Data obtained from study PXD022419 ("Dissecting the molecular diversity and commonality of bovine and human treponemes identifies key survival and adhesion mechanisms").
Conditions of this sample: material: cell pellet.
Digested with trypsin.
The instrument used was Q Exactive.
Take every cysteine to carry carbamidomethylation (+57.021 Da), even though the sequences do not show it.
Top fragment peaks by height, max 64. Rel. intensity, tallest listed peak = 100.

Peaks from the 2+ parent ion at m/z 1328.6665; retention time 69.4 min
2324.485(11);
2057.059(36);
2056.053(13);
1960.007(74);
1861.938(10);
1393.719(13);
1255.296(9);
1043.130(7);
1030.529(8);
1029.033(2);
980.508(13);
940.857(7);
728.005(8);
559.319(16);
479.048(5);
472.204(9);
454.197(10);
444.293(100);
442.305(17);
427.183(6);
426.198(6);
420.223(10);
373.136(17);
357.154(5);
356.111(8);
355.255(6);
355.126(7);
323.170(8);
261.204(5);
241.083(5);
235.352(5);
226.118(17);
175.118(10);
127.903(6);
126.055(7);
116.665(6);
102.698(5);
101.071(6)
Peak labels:
ion	m/z
y1+	175.12
y4+	444.29
y5+	559.32
y13+	1393.72
y18+	1960.01
y18++	980.51
y19+	2057.06
y19++	1029.03
b3+	373.14
b4+	472.20
b2-NH3+	241.08
b3-H2O+	355.13
b3-NH3+	356.11
b4-H2O+	454.20
a1+	101.07
int QP	226.12
int QPP	323.17
int PQM	357.15
int QPPP	420.22
Potential peptides: {"QEDVQPPPQMITGIGTEYIN(deam)GVIR": "high"}
PTMs: deamidation on N20
Chemical formula: C116H186N30O39S
Theoretical neutral mass: 2655.3214 Da
Matched intensity: 71%
Protein: Chemotaxis protein CheW (HMPREF9195_01884, A0AA87NQJ6)
Location: 108-131
Precursor neutral mass: 2655.318 Da
Order taken from the database: Q1-D3, P7-I11, T12-I19, G21-I23